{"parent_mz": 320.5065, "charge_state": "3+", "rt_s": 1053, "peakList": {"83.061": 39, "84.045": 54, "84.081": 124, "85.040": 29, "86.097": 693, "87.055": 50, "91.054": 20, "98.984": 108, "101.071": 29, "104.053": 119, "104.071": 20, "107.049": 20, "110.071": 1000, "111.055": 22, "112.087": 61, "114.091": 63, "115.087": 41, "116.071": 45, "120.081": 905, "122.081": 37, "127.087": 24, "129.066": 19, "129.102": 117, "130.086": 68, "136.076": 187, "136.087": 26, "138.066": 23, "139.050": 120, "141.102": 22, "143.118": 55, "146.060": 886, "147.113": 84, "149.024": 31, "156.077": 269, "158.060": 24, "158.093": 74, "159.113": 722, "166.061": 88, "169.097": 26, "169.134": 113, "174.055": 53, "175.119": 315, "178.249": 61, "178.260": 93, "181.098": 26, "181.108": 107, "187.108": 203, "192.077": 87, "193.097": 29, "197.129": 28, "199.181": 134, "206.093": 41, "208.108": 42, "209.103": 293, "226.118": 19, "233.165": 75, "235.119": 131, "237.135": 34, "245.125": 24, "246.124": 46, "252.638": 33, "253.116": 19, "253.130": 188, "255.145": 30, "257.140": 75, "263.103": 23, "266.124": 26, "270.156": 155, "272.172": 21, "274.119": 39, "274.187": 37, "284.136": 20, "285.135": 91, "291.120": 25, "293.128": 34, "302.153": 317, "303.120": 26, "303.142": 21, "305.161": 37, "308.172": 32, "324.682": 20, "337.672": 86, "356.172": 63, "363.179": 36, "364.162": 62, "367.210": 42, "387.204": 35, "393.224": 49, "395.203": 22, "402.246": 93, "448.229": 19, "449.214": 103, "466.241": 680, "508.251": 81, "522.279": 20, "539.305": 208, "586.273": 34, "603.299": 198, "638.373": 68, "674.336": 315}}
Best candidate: VSVAHFGSR 0.99
Error: -0.8 ppm | Matched intensity: 49% | Bond coverage: 5 of 8 | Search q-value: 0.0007 | From protein: LLGL scribble cell polarity complex component 2 (LLGL2, Q6P1M3) | Residues: 846-854 | Species: Homo sapiens | Stretches of unproven order: V1-S2, F6-S8
Annotation: 110.071 is imm(H), 112.087 is imm(R-NH3), 120.081 is imm(F), 158.093 is y(1)-NH3, 159.113 is a(2), 169.097 is b(2)-H2O, 175.119 is y(1), 181.108 is internal-AH-CO, 187.108 is b(2), 209.103 is internal-AH, 245.125 is y(2)-NH3, 257.140 is internal-HF-CO, 285.135 is internal-HF, 302.153 is y(5)²⁺, 308.172 is internal-VAH, 337.672 is y(6)²⁺, 356.172 is internal-AHF, 387.204 is y(7)²⁺, 395.203 is internal-SVAH, 448.229 is y(4)-H2O, 449.214 is y(4)-NH3, 466.241 is y(4), 586.273 is y(5)-NH3, 603.299 is y(5), 674.336 is y(6)

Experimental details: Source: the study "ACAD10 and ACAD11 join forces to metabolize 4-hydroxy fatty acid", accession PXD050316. Organism: Homo sapiens. HA/SBP-tagged ACAD10 affinity-purified from HepG2 lysate with anti-HA or streptavidin beads; S-Trap digestion with trypsin/LysC; nano-LC reversed-phase C18 gradient; Orbitrap Fusion Lumos DDA with HCD, Orbitrap MS1/MS2; Proteome Discoverer Sequest search. Conditions of this sample: material: cell lysate affinity pull-down; extract: anti-HA pull-down. The proteins underwent trypsin digestion. Mass spectrometer: Orbitrap Fusion Lumos. Fragmentation method: HCD.